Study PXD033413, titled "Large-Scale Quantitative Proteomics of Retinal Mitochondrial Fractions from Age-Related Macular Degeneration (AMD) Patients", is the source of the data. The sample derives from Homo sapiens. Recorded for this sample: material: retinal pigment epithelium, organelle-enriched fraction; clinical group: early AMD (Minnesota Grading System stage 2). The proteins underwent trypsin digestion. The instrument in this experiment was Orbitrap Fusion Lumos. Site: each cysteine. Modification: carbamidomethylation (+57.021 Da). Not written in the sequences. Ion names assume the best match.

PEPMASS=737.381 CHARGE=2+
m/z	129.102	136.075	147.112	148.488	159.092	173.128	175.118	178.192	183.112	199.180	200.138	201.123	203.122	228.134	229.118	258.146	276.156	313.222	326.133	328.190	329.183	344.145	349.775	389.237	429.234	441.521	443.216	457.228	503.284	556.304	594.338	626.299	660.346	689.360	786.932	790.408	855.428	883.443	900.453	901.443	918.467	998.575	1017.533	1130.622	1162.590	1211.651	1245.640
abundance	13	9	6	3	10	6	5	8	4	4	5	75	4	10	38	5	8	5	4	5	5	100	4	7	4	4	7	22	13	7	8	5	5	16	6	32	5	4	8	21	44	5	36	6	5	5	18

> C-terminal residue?
Lysine, written K.

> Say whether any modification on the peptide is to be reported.
No reportable modification.

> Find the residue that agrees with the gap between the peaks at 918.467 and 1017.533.
With a residue mass of 99.068, valine (V) matches the gap of 99.066.

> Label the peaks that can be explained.
344.145: b3
201.123: a2
918.467: y7
229.118: b2
1017.533: y8
790.408: y6
457.228: b4
901.443: y7-NH3
1245.640: y10
689.360: y5
129.102: y1-H2O
503.284: y4
228.134: internal VQ
159.092: immonium W
900.453: y7-H2O
276.156: y2
389.237: y3
556.304: b5
1130.622: y9
147.112: y1
329.183: internal VQT
258.146: y2-H2O
200.138: internal VQ-CO
429.234: a4
326.133: b3-H2O

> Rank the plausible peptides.
- DLDLVQTWNLEK | very high

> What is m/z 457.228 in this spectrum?
m/z: 457.228 | Ion: b4 | Description: the first 4 residues (DLDL), charge 1+